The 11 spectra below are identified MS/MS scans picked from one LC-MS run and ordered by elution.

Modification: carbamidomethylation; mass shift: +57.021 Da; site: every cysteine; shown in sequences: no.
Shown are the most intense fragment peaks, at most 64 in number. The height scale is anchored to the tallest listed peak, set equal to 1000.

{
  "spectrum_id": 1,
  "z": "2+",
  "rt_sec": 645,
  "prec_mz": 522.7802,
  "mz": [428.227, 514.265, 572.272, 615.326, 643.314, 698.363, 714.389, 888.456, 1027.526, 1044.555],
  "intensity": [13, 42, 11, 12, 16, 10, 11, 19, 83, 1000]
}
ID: RAAESGAVAGR
Reliability: 0.90
Calculated mass: 1043.5472 Da
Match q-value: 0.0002
Neutral mass: 1043.546 Da
Assigned peaks:
mz,ion
428.227,b(4)
514.265,precursor-NH3^2
572.272,b(6)
643.314,b(7)
888.456,y(10)
1044.555,precursor

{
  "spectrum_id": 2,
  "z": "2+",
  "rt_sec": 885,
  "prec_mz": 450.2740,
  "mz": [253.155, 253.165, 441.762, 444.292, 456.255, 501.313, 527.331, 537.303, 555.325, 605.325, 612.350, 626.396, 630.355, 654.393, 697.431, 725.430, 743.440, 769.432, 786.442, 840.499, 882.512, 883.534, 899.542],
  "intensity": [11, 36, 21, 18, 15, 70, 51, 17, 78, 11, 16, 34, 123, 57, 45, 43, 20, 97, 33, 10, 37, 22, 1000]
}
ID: IREGVVAR
Reliability: 0.99
Calculated mass: 898.5348 Da
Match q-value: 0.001
Neutral mass: 898.533 Da
Assigned peaks:
mz,ion
253.165,b(2)-NH3
441.762,precursor-NH3^2
444.292,y(4)
456.255,b(4)
501.313,y(5)
527.331,a(5)
555.325,b(5)
612.350,y(6)-H2O
626.396,a(6)
630.355,y(6)
654.393,b(6)
697.431,a(7)
725.430,b(7)
769.432,y(7)-NH3
899.542,precursor

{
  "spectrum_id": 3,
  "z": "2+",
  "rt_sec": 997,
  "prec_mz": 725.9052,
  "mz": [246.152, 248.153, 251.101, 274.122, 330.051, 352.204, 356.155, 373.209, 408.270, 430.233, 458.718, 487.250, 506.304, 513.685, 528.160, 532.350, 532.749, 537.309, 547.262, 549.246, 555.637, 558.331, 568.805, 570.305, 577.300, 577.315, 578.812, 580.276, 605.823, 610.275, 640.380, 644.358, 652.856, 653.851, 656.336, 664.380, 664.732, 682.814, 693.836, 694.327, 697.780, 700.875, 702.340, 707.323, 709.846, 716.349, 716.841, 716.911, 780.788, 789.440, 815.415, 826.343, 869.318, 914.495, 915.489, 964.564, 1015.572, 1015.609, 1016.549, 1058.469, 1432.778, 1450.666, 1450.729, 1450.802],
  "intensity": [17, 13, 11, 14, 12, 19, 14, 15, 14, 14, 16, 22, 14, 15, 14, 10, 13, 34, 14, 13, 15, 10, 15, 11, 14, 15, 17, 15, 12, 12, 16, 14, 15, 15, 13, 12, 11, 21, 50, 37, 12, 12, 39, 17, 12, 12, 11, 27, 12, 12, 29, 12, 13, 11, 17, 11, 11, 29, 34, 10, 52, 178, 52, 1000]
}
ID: LKGHTVIGSAGGPEK
Reliability: 0.90
Calculated mass: 1449.7940 Da
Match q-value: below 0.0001
Neutral mass: 1449.796 Da
Assigned peaks:
mz,ion
373.209,y(3)
430.233,y(4)
487.250,y(5)
537.309,b(5)
652.856,b(14)^2
702.340,y(8)
716.911,precursor-H2O^2
815.415,y(9)
914.495,y(10)
964.564,b(10)
1450.802,precursor

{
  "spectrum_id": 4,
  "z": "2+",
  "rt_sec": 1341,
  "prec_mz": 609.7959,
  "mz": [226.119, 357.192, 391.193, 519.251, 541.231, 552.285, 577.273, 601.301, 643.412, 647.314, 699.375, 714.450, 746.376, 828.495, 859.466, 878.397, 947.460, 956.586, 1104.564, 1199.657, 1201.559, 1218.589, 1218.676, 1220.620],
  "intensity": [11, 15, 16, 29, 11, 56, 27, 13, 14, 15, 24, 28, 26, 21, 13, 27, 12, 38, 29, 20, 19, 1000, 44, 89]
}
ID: DRAEAVWSER
Reliability: 0.90
Calculated mass: 1217.5789 Da
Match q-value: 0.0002
Neutral mass: 1217.577 Da
Assigned peaks:
mz,ion
391.193,y(3)
552.285,y(9)^2
577.273,y(4)
947.460,y(8)
1218.589,precursor
Probable second peptide in the scan: FDKNAAVIVNK, charge 2, m/z 609.85; its peaks: y(6) 643.412, b(6) 647.314, y(7) 714.450, y(8) 828.495, b(8) 859.466, y(9) 956.586

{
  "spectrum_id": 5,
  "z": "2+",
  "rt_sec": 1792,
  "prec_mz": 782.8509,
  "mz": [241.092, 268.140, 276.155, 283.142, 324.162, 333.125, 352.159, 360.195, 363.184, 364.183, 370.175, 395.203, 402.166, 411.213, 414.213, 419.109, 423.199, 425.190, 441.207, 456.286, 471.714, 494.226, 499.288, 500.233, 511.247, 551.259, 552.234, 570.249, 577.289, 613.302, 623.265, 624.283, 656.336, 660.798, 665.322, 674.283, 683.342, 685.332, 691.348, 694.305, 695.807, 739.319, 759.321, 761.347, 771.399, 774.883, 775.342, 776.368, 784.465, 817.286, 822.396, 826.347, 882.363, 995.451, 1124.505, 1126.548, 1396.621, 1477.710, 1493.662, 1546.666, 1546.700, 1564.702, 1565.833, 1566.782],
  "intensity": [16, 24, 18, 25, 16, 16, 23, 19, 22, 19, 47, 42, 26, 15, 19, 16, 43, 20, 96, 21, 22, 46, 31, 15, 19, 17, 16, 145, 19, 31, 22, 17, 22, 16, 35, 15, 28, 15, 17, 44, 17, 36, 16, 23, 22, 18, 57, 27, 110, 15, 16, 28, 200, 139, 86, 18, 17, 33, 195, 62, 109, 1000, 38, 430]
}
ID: APNSAELGMAEMSEK
Reliability: 0.99
Calculated mass: 1563.6909 Da
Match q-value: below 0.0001
Neutral mass: 1563.687 Da
Assigned peaks:
mz,ion
276.155,y(2)
283.142,b(3)
352.159,b(4)-H2O
363.184,y(3)
370.175,b(4)
423.199,b(5)-H2O
441.207,b(5)
494.226,y(4)
552.234,b(6)-H2O
570.249,b(6)
623.265,y(5)
665.322,b(7)-H2O
683.342,b(7)
694.305,y(6)
882.363,y(8)
995.451,y(9)
1124.505,y(10)
1396.621,y(13)
1493.662,y(14)
1564.702,precursor

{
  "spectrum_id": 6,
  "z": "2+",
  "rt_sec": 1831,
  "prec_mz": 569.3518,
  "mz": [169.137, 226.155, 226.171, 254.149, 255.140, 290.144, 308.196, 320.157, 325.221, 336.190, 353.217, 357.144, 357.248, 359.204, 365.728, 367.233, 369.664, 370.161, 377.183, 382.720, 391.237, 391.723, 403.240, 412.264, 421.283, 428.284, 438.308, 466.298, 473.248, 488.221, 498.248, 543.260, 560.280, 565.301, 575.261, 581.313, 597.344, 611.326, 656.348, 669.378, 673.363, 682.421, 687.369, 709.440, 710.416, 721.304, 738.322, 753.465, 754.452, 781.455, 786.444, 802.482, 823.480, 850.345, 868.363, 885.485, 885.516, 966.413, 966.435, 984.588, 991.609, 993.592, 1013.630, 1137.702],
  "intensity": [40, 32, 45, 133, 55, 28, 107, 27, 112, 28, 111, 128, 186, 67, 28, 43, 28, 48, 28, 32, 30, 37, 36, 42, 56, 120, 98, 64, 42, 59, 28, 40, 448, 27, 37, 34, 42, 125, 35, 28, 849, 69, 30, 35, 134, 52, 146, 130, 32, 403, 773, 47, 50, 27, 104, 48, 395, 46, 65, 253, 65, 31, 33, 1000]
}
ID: RTEPLLAPLK
Reliability: 0.90
Calculated mass: 1136.6917 Da
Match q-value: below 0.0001
Neutral mass: 1136.689 Da
Assigned peaks:
mz,ion
357.248,y(3)
359.204,a(3)
382.720,b(7)-NH3^2
391.237,b(7)^2
428.284,y(4)
597.344,b(5)
682.421,a(6)
710.416,b(6)
753.465,a(7)
781.455,b(7)
991.609,b(9)
1137.702,precursor

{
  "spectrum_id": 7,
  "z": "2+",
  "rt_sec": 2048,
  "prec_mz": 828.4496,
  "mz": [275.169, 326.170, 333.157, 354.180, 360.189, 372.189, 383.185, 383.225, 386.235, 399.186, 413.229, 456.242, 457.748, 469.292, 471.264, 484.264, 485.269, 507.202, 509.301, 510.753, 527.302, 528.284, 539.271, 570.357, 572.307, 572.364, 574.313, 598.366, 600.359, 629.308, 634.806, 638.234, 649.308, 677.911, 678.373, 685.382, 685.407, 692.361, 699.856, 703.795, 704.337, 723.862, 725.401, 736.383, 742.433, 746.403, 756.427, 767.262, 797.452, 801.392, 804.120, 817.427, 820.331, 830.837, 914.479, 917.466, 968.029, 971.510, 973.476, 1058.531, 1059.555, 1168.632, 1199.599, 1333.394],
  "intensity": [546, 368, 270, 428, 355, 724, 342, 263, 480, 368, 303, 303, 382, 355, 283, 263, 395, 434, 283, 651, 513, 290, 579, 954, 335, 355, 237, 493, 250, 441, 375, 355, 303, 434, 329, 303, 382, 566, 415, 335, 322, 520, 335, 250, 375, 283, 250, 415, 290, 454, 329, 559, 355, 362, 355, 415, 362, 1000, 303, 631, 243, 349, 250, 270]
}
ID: GKDAILSGPAGGVVGMAR
Reliability: 0.99
Calculated mass: 1654.8825 Da
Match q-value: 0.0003
Neutral mass: 1654.885 Da
Assigned peaks:
mz,ion
354.180,b(4)-H2O
372.189,b(4)
457.748,y(10)^2
484.264,b(11)^2
485.269,b(5)
570.357,a(6)
598.366,b(6)
678.373,y(15)^2
685.382,b(7)
746.403,y(8)
817.427,y(9)
914.479,y(10)
971.510,y(11)
1058.531,y(12)

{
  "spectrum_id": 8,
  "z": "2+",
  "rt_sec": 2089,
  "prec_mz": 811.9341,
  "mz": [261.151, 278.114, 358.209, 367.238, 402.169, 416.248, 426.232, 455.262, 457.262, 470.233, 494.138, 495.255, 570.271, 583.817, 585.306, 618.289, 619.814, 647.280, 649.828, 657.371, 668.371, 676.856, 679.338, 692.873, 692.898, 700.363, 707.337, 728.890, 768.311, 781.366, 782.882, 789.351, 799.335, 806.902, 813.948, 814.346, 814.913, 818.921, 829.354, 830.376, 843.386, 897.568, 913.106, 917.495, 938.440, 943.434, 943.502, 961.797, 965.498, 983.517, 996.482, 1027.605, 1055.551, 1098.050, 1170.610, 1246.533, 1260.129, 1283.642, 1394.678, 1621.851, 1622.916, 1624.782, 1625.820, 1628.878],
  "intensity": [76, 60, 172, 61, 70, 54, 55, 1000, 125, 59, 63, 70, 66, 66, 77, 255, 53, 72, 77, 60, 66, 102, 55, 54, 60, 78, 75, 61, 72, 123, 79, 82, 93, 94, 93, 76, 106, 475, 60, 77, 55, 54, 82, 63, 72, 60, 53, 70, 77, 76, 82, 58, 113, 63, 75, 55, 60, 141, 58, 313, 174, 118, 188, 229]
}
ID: ILIDGQDISNVPPNK
Reliability: 0.90
Calculated mass: 1621.8675 Da
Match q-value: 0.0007
Neutral mass: 1621.854 Da
Assigned peaks:
mz,ion
261.151,y(2)
358.209,y(3)
426.232,y(8)-NH3^2
455.262,y(4)
668.371,y(6)
965.498,y(9)-H2O
983.517,y(9)

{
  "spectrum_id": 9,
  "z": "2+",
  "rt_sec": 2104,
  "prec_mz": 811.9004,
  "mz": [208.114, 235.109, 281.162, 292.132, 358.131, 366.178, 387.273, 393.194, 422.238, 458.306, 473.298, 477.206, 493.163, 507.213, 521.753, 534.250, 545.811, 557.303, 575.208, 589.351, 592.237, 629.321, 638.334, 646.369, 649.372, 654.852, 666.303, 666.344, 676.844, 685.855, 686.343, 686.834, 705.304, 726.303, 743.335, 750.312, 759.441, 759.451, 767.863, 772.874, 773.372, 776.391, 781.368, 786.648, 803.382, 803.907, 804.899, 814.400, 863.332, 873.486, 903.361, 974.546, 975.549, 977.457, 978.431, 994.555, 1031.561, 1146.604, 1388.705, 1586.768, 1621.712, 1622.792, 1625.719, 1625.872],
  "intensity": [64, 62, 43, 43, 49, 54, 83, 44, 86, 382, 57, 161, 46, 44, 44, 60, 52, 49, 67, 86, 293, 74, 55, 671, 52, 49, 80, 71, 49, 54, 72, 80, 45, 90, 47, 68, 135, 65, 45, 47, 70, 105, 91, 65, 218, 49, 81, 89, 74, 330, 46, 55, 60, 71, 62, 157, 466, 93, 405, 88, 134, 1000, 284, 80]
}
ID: AYGGQDGTNLGMAVIR
Reliability: 0.99
Calculated mass: 1621.7882 Da
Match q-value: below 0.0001
Neutral mass: 1621.786 Da
Assigned peaks:
mz,ion
235.109,b(2)
292.132,b(3)
387.273,y(3)
458.306,y(4)
477.206,b(5)
575.208,b(6)-NH3
589.351,y(5)
592.237,b(6)
629.321,y(12)-NH3^2
646.369,y(6)
666.344,y(13)^2
685.855,y(14)-H2O^2
686.343,y(14)-NH3^2
750.312,b(8)
759.451,y(7)
767.863,y(15)-NH3^2
776.391,y(15)^2
803.382,precursor-NH3^2
873.486,y(8)
974.546,y(9)
975.549,y(9) M+1
1031.561,y(10)
1146.604,y(11)
1388.705,y(14)
1622.792,precursor

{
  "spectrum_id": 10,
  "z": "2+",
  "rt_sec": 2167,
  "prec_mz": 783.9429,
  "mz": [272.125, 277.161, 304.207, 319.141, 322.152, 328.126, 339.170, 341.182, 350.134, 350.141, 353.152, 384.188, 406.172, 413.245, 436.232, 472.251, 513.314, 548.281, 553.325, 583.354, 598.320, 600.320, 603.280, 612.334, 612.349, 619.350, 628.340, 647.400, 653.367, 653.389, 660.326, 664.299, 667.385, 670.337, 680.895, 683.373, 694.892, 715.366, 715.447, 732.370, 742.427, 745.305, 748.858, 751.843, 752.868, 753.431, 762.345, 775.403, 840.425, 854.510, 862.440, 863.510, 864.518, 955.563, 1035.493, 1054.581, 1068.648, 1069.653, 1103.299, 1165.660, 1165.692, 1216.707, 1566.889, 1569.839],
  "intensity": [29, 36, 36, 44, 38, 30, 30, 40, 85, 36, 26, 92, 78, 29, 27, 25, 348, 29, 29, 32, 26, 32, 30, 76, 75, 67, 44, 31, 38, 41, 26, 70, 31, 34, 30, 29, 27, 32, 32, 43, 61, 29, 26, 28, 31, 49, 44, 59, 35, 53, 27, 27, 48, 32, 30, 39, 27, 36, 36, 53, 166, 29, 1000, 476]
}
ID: ASDKPITIIDPALGR
Reliability: 0.99
Calculated mass: 1565.8777 Da
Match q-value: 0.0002
Neutral mass: 1565.871 Da
Assigned peaks:
mz,ion
341.182,DKP internal
384.188,b(4)-H2O
513.314,y(5)
583.354,y(11)^2
612.334,b(6)
628.340,y(6)
647.400,y(12)^2
653.389,PITIID internal
854.510,y(8)
955.563,y(9)
1054.581,b(10)
1068.648,y(10)
1069.653,y(10) M+1
1165.692,y(11)
1566.889,precursor

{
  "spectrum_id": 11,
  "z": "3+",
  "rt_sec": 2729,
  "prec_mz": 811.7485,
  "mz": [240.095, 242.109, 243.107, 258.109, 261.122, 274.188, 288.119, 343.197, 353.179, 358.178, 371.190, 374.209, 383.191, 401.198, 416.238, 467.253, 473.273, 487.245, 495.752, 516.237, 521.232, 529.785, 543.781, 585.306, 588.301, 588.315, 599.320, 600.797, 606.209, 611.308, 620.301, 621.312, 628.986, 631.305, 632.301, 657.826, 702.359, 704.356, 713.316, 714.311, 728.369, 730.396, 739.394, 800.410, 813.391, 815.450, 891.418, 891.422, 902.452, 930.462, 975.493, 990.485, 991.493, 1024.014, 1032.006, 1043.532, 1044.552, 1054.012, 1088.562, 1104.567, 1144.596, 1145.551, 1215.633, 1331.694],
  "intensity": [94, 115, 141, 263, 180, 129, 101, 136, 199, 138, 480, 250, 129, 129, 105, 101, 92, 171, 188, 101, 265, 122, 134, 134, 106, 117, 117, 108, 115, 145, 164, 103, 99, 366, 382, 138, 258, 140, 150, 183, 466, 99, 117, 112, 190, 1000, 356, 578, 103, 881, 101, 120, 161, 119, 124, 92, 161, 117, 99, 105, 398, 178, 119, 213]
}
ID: QEIPYPYVLDATIDLNQADVR
Reliability: 0.99
Calculated mass: 2432.2224 Da
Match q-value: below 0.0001
Neutral mass: 2432.224 Da
Assigned peaks:
mz,ion
240.095,b(2)-H2O
243.107,NQ internal
258.109,b(2)
261.122,PY internal
274.188,y(2)
288.119,DAT internal
343.197,a(3)
353.179,b(3)-H2O
358.178,PYP internal
371.190,b(3)
374.209,IPY internal
473.273,PYVL internal
588.301,PYVLD internal
588.315,y(5)
599.320,y(11)-H2O^2
631.305,b(5)
702.359,y(6)
728.369,b(6)
815.450,y(7)
891.422,b(7)
930.462,y(8)
990.485,b(8)
1032.006,y(18)^2
1043.532,y(9)
1088.562,y(19)^2
1144.596,y(10)
1215.633,y(11)

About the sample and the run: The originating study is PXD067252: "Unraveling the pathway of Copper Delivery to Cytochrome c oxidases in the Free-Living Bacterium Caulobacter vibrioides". The analysed material came from Caulobacter vibrioides NA1000. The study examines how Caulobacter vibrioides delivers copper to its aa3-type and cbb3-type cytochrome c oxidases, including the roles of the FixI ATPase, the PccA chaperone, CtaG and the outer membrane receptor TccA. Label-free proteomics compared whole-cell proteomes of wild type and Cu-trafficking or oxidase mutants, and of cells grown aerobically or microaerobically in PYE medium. Cleavage enzyme: trypsin. Instrument | timsTOF Pro.